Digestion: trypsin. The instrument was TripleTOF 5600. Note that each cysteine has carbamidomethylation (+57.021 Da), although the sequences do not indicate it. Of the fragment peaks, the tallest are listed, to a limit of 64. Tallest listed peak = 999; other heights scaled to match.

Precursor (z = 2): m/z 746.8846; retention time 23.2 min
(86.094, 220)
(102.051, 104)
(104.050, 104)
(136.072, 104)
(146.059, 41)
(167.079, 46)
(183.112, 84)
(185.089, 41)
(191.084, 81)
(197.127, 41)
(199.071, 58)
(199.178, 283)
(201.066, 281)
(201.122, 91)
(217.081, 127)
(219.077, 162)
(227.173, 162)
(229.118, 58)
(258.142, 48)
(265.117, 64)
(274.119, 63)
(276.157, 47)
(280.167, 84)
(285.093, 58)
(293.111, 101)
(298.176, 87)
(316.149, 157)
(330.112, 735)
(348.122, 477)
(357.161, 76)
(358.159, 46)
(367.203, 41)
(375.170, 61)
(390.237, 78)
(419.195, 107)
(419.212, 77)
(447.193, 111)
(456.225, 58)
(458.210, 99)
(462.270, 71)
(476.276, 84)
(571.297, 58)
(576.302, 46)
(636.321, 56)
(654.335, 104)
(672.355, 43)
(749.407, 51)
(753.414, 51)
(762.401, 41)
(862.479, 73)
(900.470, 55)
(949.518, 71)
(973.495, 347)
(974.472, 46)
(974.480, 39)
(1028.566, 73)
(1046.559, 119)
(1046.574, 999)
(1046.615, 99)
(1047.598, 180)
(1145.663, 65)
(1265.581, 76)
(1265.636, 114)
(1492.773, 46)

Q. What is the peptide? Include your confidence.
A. {"MSEVPSLCLTVEK": "secure, 99%"}

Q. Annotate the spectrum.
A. imm(L/I) at 86.09, imm(M) at 104.05, a2 at 191.08, b2-18 at 201.07, b2 at 219.08, y2-18 at 258.14, y2 at 276.16, internal-PSL-18 at 280.17, internal-PSL at 298.18, internal-SEV at 316.15, b3-18 at 330.11, b3 at 348.12, internal-CLT-18 at 357.16, internal-CLT at 375.17, a4 at 419.20, b4 at 447.19, internal-PSLC at 458.21, y4 at 476.28, internal-PSLCL at 571.30, y12-18^2+ at 672.36, y6 at 749.41, y7 at 862.48, y8 at 949.52, y9-18 at 1028.57, y9 at 1046.56, y10 at 1145.66

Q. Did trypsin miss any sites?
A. No.

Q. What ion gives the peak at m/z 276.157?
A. At m/z 276.157 the ion is y2, which denotes the last 2 residues (EK), charge 1+.